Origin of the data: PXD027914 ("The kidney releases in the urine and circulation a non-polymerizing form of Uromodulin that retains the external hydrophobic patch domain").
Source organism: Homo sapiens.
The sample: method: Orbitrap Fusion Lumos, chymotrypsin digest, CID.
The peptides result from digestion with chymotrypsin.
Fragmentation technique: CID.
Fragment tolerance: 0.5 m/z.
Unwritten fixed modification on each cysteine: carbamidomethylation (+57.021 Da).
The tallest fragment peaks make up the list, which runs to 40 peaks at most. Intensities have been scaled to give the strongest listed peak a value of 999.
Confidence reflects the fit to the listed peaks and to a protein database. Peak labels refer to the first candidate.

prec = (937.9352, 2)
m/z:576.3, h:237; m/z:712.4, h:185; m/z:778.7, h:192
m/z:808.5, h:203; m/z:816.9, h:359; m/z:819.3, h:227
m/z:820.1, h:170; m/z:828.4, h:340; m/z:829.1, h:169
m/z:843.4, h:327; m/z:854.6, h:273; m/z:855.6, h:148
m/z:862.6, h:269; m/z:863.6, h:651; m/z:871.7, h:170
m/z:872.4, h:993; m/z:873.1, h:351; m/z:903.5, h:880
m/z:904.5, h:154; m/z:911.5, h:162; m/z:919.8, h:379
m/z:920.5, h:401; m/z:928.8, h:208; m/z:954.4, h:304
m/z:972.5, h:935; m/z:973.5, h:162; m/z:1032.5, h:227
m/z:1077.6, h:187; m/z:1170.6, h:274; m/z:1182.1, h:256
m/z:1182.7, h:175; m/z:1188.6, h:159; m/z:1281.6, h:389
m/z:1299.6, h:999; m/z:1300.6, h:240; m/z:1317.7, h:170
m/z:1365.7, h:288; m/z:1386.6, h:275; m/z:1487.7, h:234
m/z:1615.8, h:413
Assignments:
* 1299.6 = b11
* 872.4 = b15++
* 972.5 = b8
* 903.5 = y8
* 1615.8 = b14
* 1281.6 = b11-H2O
* 816.9 = y14++
* 843.4 = b7
* 954.4 = b8-H2O
* 1386.6 = b12
* 1170.6 = b10
* 576.3 = y5
* 1487.7 = b13
* 1032.5 = y9
* 928.8 = p-H2O++
* 1317.7 = y11
* 973.5 = b8 iso1
* 1188.6 = y10
* 904.5 = y8 iso1
Call: ELEADEREPTESTQQL - very strong
Molecular formula: C76H123N21O34; Calculated mass: 1873.8541 Da; Share of listed intensity explained: 59%; Cleavages seen: 11 of 15; Protein: Angiotensinogen (AGT, P01019); Species: Homo sapiens; Precursor neutral mass: 1873.856 Da; Residues the ladder does not order: E1-L2, E3-D5, P9-T10